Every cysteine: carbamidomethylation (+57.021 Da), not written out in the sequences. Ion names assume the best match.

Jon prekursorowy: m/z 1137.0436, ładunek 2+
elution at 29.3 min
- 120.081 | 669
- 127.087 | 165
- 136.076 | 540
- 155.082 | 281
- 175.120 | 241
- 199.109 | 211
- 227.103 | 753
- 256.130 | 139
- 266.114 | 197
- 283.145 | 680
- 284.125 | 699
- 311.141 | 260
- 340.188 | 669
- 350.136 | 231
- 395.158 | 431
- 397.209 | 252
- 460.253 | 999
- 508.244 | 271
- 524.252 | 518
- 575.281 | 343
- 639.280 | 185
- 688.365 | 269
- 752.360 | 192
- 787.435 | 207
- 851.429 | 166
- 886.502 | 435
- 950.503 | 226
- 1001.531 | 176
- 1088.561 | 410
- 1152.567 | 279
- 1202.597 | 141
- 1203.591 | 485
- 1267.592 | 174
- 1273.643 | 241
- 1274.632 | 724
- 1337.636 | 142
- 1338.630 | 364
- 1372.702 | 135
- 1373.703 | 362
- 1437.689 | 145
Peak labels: {"y1 +R": 175.120, "y4 +TTM(ox)": 524.252, "y5 +D": 639.280, "y6 +L": 752.360, "y7 +V": 851.429, "y8 +V": 950.503, "y10 +SN(deam)": 1152.567, "y11 +D": 1267.592, "y12 +A": 1338.630, "y13 +V": 1437.689, "b2 +FY": 311.141, "y4-CH4SO": 460.253, "y5-CH4SO": 575.281, "y6-CH4SO": 688.365, "y7-CH4SO": 787.435, "y8-CH4SO": 886.502, "y9-CH4SO": 1001.531, "y10-CH4SO": 1088.561, "y11-CH4SO": 1203.591, "y12-CH4SO": 1274.632, "y13-CH4SO": 1373.703, "a2": 283.145, "int(EGP-H2O)": 266.114, "int(EGP)": 284.125, "int(PEL)": 340.188, "int(YEG)": 350.136, "int(GPEL)": 397.209, "immonium F": 120.081, "immonium Y": 136.076}
Candidate: FYEGPELVADSN(deam)VVLDTTM(ox)R [very strong]
Modified residues: deamidation on N12 and oxidation on M19
Formula: C99H153N23O36S
Calculated mass: 2272.0569 Da
Cleavages seen: 11 of 19
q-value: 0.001
Protein: Cartilage oligomeric matrix protein (COMP, P49747)
Residues: 699-718
Taxon: Homo sapiens

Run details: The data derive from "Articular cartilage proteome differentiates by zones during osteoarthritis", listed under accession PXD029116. The sample was obtained from Homo sapiens. Experimental condition: material: articular cartilage; extract: deep zone. enzyme=trypsin. Instrument = Q Exactive.